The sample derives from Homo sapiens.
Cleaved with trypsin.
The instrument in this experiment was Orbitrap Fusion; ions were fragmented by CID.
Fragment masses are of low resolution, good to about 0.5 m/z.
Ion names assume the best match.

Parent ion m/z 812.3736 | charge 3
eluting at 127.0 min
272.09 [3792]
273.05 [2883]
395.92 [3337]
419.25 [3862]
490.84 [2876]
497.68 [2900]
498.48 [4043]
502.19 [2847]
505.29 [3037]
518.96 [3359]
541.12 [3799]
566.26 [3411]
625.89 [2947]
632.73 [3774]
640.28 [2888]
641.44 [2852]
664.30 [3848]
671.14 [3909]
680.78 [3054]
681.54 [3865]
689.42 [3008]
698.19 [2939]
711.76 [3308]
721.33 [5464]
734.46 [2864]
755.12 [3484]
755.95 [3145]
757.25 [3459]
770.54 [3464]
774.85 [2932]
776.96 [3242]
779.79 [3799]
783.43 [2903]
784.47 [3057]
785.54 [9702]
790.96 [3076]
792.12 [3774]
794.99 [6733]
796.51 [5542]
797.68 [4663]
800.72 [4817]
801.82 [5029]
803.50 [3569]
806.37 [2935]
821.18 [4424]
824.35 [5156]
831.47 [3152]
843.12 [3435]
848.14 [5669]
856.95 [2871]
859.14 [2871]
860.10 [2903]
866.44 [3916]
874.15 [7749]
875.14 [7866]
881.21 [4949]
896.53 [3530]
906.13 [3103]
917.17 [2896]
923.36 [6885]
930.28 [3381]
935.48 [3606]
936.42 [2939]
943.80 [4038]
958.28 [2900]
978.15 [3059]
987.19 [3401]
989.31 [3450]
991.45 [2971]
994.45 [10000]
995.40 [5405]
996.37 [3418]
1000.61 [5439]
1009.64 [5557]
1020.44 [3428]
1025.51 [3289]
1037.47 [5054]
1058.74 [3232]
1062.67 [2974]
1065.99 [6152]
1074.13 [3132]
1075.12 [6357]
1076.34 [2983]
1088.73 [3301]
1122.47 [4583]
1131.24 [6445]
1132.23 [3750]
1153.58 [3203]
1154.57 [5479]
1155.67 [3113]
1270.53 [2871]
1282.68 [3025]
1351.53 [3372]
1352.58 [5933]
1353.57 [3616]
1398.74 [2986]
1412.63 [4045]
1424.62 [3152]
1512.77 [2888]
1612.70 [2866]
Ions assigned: {"y(3) +MLR": 419.25, "y(4) +F": 566.26, "y(7) +AND": 866.44, "y(8) +G": 923.36, "y(9) +N": 1037.47, "y(12) 2+ +C(+57.02)DE": 721.33, "b(4)": 664.30, "b(5) +C(+57.02)": 824.35, "b(7) +GI": 994.45, "b(7) 2+": 497.68, "b(8) +C(+57.02)": 1154.57, "b(10) +DE": 1398.74, "b(11) +N": 1512.77, "b(11) 2+": 757.25, "b(12) 2+ +G": 785.54, "b(13) 2+ +A": 821.18, "b(15) 2+ +ND": 935.48, "b(18) 2+ +FML": 1131.24, "b(7) 13C": 995.40, "b(8) 13C": 1155.67}
Suggested sequence: (+229.16)-TYGLC(+57.02)GIC(+57.02)DENGANDFMLR - very high, 99%
Modified residues: a TMT 6/10/11-plex tag on the N-terminus, carbamidomethylation on C5 and carbamidomethylation on C8
Elemental formula: C99[13C]4H160N27[15N]O34S3
Explained intensity: 25%
Cleavages seen: 11 of 18
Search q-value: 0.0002
From protein: von Willebrand factor (VWF, P04275)
Measured neutral mass: 2434.099 Da